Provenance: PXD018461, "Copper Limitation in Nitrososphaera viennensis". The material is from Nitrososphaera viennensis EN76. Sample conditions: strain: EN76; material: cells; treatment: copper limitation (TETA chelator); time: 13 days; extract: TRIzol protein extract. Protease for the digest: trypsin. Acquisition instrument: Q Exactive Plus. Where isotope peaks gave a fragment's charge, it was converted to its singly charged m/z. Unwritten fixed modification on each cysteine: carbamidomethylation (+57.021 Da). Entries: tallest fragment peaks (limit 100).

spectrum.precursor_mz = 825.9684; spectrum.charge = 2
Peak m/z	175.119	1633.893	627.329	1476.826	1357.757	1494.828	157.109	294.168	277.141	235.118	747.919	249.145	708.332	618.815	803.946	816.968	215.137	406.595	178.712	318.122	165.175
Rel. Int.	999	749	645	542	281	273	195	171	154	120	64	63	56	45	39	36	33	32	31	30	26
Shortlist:
- RHPSAIALSTITLDR, probability 60%
- another sequence or form, probability 40%
Assigned peaks: 157.11 (y1-H2O), 175.12 (y1), 215.14 (internal TI), 235.12 (internal HP), 277.14 (b2-NH3), 294.17 (b2), 747.92 (y14(2+)), 816.97 (p-H2O(2+)), 1476.83 (b14), 1494.83 (y14)